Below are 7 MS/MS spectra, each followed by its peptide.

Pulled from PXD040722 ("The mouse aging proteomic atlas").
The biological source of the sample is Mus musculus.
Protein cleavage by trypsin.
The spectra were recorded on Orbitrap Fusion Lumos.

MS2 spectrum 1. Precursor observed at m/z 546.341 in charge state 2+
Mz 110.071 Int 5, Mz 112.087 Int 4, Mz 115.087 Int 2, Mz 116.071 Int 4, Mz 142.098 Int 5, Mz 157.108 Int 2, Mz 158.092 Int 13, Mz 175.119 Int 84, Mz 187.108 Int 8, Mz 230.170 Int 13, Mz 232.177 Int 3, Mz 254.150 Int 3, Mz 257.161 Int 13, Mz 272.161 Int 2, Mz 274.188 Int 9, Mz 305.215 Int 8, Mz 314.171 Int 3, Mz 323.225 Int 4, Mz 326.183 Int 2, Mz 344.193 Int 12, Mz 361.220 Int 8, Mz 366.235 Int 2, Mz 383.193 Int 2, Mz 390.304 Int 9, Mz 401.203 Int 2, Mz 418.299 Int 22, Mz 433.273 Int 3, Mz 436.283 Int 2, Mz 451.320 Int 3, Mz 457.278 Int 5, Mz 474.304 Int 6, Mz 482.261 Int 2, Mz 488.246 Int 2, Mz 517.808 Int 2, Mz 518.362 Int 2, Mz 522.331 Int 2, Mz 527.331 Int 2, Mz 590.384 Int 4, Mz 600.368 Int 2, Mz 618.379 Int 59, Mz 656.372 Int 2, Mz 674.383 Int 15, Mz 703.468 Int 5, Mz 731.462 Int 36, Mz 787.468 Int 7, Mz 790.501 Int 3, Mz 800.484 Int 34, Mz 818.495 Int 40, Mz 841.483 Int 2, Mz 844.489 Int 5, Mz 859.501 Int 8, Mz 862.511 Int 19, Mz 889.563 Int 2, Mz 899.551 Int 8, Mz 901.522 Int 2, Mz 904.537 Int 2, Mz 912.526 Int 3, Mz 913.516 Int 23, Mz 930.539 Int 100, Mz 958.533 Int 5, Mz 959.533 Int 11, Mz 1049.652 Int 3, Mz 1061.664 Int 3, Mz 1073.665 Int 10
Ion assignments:
| m/z | ion |
|---|---|
| 175.12 | y1 |
| 274.19 | y2 |
| 361.22 | y3 |
| 474.30 | y4 |
| 674.38 | y6 |
| 418.30 | b1 |
| 618.38 | b3 |
| 731.46 | b4 |
| 818.50 | b5 |
| 157.11 | y1-H2O |
| 158.09 | y1-NH3 |
| 257.16 | y2-NH3 |
| 344.19 | y3-NH3 |
| 457.28 | y4-NH3 |
| 527.33 | y5-H2O |
| 656.37 | y6-H2O |
| 600.37 | b3-H2O |
| 800.48 | b5-H2O |
| 899.55 | b6-H2O |
| 390.30 | a1 |
| 590.38 | a3 |
| 703.47 | a4 |
| 790.50 | a5 |
| 187.11 | int SV |
| 254.15 | int ALS-H2O |
| 272.16 | int ALS |
| 314.17 | int EAL |
| 401.20 | int EALS |
| 112.09 | imm R-NH3 |
| 305.22 | whole tag |
Proposed sequence: [+304.2071]-LEALSVR
Certainty: 95%
Monoisotopic mass: 1090.6671 Da | From protein: Ran-specific GTPase-activating protein (Ranbp1, P34022)

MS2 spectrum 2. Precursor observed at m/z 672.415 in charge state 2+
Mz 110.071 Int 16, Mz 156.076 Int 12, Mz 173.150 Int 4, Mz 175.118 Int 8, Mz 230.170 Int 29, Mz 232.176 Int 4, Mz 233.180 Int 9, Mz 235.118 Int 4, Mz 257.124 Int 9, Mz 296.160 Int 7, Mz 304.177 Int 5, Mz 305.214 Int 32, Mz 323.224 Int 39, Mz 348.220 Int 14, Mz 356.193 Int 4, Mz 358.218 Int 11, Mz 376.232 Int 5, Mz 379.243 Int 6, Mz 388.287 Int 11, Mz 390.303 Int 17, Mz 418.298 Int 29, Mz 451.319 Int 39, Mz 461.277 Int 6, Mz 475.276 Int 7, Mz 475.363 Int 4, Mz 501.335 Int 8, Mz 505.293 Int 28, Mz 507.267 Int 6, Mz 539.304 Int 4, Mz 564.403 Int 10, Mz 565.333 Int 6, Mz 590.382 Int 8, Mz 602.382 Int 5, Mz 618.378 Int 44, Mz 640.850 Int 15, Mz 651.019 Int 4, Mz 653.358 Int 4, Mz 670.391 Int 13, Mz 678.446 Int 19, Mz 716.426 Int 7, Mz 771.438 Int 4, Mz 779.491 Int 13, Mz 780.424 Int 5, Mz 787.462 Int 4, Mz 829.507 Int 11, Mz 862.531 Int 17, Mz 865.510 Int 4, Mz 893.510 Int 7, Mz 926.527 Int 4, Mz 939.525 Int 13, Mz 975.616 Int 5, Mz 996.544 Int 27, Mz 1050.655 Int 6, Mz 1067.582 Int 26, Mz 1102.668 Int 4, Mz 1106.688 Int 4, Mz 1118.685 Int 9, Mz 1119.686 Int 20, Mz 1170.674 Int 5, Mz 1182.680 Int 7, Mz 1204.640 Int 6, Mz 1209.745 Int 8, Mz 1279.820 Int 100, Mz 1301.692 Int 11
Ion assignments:
| m/z | ion |
|---|---|
| 451.32 | y1 |
| 564.40 | y2 |
| 779.49 | y5 |
| 926.53 | y6 |
| 418.30 | b1 |
| 565.33 | b2 |
| 780.42 | b5 |
| 893.51 | b6 |
| 862.53 | y6-CH4SO |
| 501.34 | b2-CH4SO |
| 716.43 | b5-CH4SO |
| 829.51 | b6-CH4SO |
| 390.30 | a1 |
| 865.51 | a6 |
| 305.21 | whole tag |
Proposed sequence: [+304.2071]-IM[+15.9949]ASGIK[+304.2071]
Certainty: 90%
Monoisotopic mass: 1342.8140 Da | From protein: PR domain zinc finger protein 2 (Prdm2, A2A7B5)

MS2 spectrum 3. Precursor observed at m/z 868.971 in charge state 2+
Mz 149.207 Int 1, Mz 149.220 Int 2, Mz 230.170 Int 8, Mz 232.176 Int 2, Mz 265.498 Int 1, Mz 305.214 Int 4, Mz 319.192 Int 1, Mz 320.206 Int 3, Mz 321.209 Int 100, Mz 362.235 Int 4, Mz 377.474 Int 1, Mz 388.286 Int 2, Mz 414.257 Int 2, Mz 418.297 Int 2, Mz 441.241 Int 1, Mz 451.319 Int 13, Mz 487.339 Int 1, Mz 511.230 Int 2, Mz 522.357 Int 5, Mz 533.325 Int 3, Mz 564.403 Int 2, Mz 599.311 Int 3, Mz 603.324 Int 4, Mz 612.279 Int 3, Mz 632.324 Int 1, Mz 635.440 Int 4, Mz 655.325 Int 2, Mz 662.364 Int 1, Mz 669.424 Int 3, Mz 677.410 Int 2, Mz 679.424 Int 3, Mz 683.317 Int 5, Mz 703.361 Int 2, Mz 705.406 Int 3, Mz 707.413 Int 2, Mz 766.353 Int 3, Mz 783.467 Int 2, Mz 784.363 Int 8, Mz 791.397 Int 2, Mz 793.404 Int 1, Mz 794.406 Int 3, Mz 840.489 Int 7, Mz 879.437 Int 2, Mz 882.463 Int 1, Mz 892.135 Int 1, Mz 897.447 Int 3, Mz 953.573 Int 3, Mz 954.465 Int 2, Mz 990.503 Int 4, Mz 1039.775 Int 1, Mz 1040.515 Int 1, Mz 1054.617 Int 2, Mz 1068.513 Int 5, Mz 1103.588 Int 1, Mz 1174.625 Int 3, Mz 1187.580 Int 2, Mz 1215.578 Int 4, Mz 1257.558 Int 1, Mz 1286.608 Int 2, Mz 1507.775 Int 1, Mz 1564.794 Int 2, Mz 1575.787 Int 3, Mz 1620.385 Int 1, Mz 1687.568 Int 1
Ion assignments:
| m/z | ion |
|---|---|
| 451.32 | y1 |
| 522.36 | y2 |
| 669.42 | y3 |
| 783.47 | y4 |
| 840.49 | y5 |
| 953.57 | y6 |
| 1054.62 | y7 |
| 362.24 | b1 |
| 511.23 | b2 |
| 612.28 | b3 |
| 683.32 | b4 |
| 784.36 | b5 |
| 897.45 | b6 |
| 954.47 | b7 |
| 1068.51 | b8 |
| 1215.58 | b9 |
| 1286.61 | b10 |
| 766.35 | b5-H2O |
| 879.44 | b6-H2O |
| 655.33 | a4 |
| 1040.52 | a8 |
| 1187.58 | a9 |
| 305.21 | whole tag |
Proposed sequence: [+304.2071]-GC[+45.9877]TATLGNFAK[+304.2071]
Certainty: 90%

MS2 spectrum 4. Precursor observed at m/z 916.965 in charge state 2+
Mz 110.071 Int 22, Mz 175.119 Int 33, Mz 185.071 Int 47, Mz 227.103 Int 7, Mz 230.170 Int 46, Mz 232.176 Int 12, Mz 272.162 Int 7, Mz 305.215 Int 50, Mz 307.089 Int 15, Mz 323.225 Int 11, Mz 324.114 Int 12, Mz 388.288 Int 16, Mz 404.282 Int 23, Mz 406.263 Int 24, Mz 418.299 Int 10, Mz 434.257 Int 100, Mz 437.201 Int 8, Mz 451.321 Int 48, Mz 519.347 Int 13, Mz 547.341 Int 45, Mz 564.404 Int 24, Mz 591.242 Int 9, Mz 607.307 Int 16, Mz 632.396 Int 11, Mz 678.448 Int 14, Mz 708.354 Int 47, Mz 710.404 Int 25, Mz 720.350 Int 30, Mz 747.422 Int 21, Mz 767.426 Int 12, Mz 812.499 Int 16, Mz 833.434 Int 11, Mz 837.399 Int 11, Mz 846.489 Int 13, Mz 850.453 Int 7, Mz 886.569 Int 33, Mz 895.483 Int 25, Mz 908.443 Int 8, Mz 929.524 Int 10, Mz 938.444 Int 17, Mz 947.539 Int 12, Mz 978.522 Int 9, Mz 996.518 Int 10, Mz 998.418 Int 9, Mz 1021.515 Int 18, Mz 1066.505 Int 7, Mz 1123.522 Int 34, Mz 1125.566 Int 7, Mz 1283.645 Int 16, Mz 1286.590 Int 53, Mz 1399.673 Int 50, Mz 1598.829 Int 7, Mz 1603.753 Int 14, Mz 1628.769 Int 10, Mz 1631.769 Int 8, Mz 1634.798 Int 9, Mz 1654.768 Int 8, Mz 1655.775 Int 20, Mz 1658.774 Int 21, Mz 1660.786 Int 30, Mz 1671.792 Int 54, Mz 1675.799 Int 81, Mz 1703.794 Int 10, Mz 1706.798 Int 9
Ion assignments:
| m/z | ion |
|---|---|
| 175.12 | y1 |
| 324.11 | y2 |
| 437.20 | y3 |
| 607.31 | y5 |
| 708.35 | y6 |
| 837.40 | y7 |
| 938.44 | y8 |
| 1066.51 | y9 |
| 1123.52 | y10 |
| 1286.59 | y11 |
| 1399.67 | y12 |
| 434.26 | b1 |
| 547.34 | b2 |
| 710.40 | b3 |
| 767.43 | b4 |
| 895.48 | b5 |
| 1125.57 | b7 |
| 1283.65 | b9 |
| 307.09 | y2-NH3 |
| 978.52 | b6-H2O |
| 406.26 | a1 |
| 519.35 | a2 |
| 908.44 | p-NH3^2 |
| 272.16 | int TGL |
| 305.22 | whole tag |
Proposed sequence: [+304.2071]-EIYGQTETGLIC[+45.9877]R
Certainty: 90%
From protein: Acyl-coenzyme A synthetase ACSM2, mitochondrial (Acsm2, Q8K0L3)

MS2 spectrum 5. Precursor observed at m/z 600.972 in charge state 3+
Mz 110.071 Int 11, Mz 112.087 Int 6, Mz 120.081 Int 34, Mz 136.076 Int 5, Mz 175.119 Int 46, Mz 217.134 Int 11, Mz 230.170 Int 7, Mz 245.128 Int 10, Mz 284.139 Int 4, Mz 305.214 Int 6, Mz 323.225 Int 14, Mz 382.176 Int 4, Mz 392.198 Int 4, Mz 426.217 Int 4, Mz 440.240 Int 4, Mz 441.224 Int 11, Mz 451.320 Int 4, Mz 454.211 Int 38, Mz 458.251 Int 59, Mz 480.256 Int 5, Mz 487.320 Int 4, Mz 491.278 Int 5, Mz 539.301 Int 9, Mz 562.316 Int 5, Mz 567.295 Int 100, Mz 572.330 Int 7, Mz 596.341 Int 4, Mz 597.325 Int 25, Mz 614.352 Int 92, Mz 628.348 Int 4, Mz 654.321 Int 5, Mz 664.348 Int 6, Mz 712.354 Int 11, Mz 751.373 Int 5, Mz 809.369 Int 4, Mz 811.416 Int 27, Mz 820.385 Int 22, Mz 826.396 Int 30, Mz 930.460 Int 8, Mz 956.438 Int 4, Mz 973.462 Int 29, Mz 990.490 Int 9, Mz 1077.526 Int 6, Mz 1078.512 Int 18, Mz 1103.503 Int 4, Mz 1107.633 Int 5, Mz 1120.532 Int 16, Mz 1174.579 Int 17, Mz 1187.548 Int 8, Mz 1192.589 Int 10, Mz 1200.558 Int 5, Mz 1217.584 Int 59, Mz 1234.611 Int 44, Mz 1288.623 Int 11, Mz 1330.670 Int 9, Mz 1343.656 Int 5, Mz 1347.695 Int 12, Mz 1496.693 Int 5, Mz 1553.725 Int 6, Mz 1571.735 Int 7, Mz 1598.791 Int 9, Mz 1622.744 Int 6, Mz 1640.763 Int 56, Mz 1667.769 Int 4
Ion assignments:
| m/z | ion |
|---|---|
| 175.12 | y1 |
| 458.25 | y3 |
| 614.35 | y4 |
| 990.49 | y7 |
| 1234.61 | y9 |
| 1347.70 | y10 |
| 454.21 | b1 |
| 567.30 | b2 |
| 664.35 | b3 |
| 811.42 | b4 |
| 1187.55 | b7 |
| 1343.66 | b8 |
| 440.24 | y3-H2O |
| 441.22 | y3-NH3 |
| 596.34 | y4-H2O |
| 597.33 | y4-NH3 |
| 712.35 | y5-NH3 |
| 826.40 | y6-NH3 |
| 973.46 | y7-NH3 |
| 1120.53 | y8-NH3 |
| 1217.58 | y9-NH3 |
| 1330.67 | y10-NH3 |
| 426.22 | a1 |
| 539.30 | a2 |
| 217.13 | int PF-CO |
| 245.13 | int PF |
| 284.14 | int PW |
| 392.20 | int PFF |
| 112.09 | imm R-NH3 |
| 120.08 | imm F |
| 305.21 | whole tag |
Proposed sequence: [+304.2071]-C[+45.9877]LPFFNDRPWR
Certainty: 90%
From protein: Laminin subunit gamma-1 (Lamc1, P02468)

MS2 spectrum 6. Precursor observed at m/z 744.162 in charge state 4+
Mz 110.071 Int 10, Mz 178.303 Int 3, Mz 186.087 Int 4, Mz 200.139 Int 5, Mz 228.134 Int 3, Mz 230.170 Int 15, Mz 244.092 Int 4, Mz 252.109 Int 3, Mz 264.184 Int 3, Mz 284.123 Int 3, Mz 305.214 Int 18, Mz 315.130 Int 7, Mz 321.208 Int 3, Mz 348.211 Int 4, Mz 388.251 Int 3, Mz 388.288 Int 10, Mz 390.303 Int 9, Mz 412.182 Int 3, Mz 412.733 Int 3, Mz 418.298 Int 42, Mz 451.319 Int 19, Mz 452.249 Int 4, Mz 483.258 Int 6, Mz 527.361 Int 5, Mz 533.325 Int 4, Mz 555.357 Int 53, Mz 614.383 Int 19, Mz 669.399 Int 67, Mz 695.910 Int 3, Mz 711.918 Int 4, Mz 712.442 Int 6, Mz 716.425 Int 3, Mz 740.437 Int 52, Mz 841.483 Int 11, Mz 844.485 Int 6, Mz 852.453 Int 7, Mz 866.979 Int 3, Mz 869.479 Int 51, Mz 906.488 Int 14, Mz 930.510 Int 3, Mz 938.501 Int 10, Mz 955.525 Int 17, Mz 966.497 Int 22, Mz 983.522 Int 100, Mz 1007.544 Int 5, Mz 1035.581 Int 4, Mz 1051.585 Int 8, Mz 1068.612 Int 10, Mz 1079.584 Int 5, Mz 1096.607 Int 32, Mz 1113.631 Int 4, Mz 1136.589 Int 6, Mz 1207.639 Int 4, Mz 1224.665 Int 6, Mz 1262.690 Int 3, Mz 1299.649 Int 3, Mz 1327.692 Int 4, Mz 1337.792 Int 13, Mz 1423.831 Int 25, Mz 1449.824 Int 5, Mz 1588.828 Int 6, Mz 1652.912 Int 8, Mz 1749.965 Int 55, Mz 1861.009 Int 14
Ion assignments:
| m/z | ion |
|---|---|
| 451.32 | y1 |
| 614.38 | y2 |
| 906.49 | y4 |
| 1652.91 | y8 |
| 1749.97 | y9 |
| 418.30 | b1 |
| 555.36 | b2 |
| 669.40 | b3 |
| 740.44 | b4 |
| 869.48 | b5 |
| 983.52 | b6 |
| 1096.61 | b7 |
| 1224.67 | b8 |
| 1449.82 | y6-NH3 |
| 866.98 | y9-NH3^2 |
| 1861.01 | y10-NH3 |
| 930.51 | y10-H2O^2 |
| 852.45 | b5-NH3 |
| 966.50 | b6-NH3 |
| 483.26 | b6-H2O^2 |
| 1079.58 | b7-NH3 |
| 1207.64 | b8-NH3 |
| 390.30 | a1 |
| 527.36 | a2 |
| 712.44 | a4 |
| 841.48 | a5 |
| 955.53 | a6 |
| 1068.61 | a7 |
| 186.09 | int NA |
| 200.14 | int NI-CO |
| 228.13 | int NI |
| 244.09 | int EN |
| 252.11 | int HN |
| 284.12 | int PGE |
| 315.13 | int NAE |
| 412.18 | int QPGE |
| 844.49 | int PGEQK[+304.2071] |
| 1007.54 | int PGEQK[+304.2071]Y |
| 110.07 | imm H |
| 305.21 | whole tag |
Proposed sequence: [+304.2071]-IHNAENIQPGEQK[+304.2071]YEYK[+304.2071]
Certainty: 99%
Monoisotopic mass: 2972.6178 Da | From protein: Eukaryotic translation initiation factor 4 gamma 1 (Eif4g1, Q6NZJ6)

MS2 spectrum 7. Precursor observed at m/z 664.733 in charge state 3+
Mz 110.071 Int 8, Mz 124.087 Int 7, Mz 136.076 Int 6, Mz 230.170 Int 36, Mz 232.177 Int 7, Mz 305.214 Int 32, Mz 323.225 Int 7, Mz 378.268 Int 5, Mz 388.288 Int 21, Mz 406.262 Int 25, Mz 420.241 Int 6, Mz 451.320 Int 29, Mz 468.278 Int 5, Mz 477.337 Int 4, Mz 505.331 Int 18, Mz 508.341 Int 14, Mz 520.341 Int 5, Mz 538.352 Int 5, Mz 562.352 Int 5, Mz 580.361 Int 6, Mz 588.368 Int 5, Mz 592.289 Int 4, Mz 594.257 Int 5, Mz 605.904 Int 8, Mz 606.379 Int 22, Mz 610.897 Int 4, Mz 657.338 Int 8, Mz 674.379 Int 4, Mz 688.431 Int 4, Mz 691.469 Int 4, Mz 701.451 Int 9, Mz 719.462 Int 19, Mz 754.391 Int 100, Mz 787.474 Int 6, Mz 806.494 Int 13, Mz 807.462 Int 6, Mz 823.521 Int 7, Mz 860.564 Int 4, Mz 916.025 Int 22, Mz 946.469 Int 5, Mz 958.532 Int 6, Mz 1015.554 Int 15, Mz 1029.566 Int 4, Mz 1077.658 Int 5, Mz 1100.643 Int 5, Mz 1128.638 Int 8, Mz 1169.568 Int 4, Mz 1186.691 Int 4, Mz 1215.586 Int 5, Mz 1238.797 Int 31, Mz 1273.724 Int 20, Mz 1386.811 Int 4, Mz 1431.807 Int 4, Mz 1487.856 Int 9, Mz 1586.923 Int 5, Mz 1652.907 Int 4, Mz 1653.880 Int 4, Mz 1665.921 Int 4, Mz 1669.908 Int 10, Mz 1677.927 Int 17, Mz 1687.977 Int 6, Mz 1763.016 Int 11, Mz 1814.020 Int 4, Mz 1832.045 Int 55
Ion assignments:
| m/z | ion |
|---|---|
| 451.32 | y1 |
| 508.34 | y2 |
| 657.34 | y3 |
| 754.39 | y4 |
| 1186.69 | y5 |
| 1273.72 | y6 |
| 1386.81 | y7 |
| 1487.86 | y8 |
| 1586.92 | y9 |
| 406.26 | b1 |
| 505.33 | b2 |
| 606.38 | b3 |
| 719.46 | b4 |
| 806.49 | b5 |
| 1238.80 | b6 |
| 588.37 | b3-H2O |
| 701.45 | b4-H2O |
| 610.90 | b6-H2O^2 |
| 378.27 | a1 |
| 477.34 | a2 |
| 691.47 | a4 |
| 520.34 | int SK[+304.2071] |
| 305.21 | whole tag |
Proposed sequence: [+304.2071]-TVTISK[+304.2071]PC[+45.9877]GK[+304.2071]
Certainty: 90%
From protein: Pleiotrophin (Ptn, P63089)